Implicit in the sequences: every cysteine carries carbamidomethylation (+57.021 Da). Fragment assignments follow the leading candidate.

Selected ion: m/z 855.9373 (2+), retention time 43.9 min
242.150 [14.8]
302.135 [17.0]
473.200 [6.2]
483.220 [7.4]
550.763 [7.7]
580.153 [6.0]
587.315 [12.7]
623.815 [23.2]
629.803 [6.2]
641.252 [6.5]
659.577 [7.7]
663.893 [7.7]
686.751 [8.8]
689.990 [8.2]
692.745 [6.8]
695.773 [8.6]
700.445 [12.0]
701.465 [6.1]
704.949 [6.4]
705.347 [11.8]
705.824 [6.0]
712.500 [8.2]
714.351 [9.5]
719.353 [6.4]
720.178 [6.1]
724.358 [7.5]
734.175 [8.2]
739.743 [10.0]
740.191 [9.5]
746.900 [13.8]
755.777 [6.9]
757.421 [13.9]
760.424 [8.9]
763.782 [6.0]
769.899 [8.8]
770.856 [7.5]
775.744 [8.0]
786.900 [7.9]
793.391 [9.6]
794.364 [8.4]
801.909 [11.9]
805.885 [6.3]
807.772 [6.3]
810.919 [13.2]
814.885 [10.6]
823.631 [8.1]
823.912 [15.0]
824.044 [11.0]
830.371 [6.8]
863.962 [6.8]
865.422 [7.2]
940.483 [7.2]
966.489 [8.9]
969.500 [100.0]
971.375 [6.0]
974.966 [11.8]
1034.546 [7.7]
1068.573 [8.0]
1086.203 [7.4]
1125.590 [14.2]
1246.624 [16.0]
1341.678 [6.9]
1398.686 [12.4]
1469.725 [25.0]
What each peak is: 242.15: b2 | 587.32: y5 | 724.36: b8-H2O | 757.42: y7 | 969.50: y9 | 1068.57: y10 | 1125.59: y11 | 1398.69: y14 | 1469.73: y15
Likeliest peptide: LQAGSEGVPDGLSPEVR
Est. probability: 0.99
Alternative assignments: none
Modifications: none
Chemical formula: C72H119N21O27
Calculated mass: 1709.8584 Da
Intensity explained: 30%
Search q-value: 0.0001
From protein: [histone H3]-lysine(4) N-trimethyltransferase (SET1, S8EUR1)
Organism: Toxoplasma gondii

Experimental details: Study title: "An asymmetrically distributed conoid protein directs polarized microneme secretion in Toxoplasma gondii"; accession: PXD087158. Source organism: Toxoplasma gondii ME49. Experimental condition: extract: streptavidin enrichment of biotinylated proteins, in-gel tryptic digest. Digestion was done with trypsin.